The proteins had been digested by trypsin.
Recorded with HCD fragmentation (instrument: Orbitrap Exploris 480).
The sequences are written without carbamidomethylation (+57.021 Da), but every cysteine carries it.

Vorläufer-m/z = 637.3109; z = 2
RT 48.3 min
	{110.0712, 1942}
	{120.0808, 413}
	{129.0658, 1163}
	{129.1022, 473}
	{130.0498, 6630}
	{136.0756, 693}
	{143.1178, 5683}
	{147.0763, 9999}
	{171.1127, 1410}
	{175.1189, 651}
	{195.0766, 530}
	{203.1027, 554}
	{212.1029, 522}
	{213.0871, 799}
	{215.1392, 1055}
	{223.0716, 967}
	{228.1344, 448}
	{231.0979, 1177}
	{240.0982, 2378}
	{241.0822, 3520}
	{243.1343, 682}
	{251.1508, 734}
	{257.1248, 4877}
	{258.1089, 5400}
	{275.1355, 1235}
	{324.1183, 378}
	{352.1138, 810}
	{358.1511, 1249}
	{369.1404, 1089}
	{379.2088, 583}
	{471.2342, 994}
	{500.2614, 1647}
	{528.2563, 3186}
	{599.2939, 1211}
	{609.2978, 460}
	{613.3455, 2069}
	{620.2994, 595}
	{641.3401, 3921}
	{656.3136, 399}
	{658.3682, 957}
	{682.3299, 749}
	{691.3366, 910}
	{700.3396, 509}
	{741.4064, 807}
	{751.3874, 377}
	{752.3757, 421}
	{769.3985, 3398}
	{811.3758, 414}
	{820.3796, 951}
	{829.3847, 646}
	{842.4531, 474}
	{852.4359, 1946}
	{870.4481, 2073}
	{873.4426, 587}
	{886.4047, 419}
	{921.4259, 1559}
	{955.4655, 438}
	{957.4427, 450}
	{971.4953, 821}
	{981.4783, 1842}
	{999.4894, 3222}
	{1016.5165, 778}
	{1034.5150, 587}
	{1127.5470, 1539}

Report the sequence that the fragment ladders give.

The precursor has m/z 637.3109 and charge 2+, which gives a neutral mass of 1272.607 Da.

b ions in order from the N-terminus, measured from a proton (1.007):
b2 171.1127: +170.1054 = maybe A + V, or G + L/I; order not shown
b3 228.1344: +57.0217 = G
b5 528.2563: +300.1219 = maybe H + Y, or N + W; order not shown
b6 641.3401: +113.0838 = L/I
b7 769.3985: +128.0584 = Q
b8 870.4481: +101.0496 = T
b9 999.4894: +129.0413 = E
b10 1127.5470: +128.0576 = Q
Interval from the last b ion to the full peptide (MH+ less H2O): 128.06 = Q

Putting the steps together: [170.1054 Da]G[300.1219 Da]LQTEQQ. This is not a full sequence. L = Leu or Ile.

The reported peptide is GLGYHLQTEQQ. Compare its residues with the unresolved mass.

Gap 170.1054 -> GL (170.106)
Gap 300.1219 -> YH (300.122)
Whole peptide: calculated 1272.610 Da, measured 1272.607.

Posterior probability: 99%
Fragment assignments: 147.08 y_1; 130.05 y_1-NH3; 143.12 a_2; 258.11 y_2-NH3; 257.12 y_2-H2O; 641.34 b_6; 769.40 b_7; 999.49 b_9; 528.26 b_5; 870.45 b_8; 613.35 a_6; 852.44 b_8-H2O; 110.07 imm H; 981.48 b_9-H2O; 500.26 a_5; 1127.55 b_10; 171.11 b_2; 358.15 int(GYH); 275.14 y_2; 231.10 int(TE); 129.07 y_1-H2O; 471.23 int(LGYH); 971.50 a_9; 741.41 a_7; 213.09 int(TE-H2O); 251.15 int(HL); 136.08 imm Y; 379.21 int(HLQ); 203.10 int(TE-CO); 842.45 a_8; 228.13 b_3; 752.38 b_7-NH3; 751.39 b_7-H2O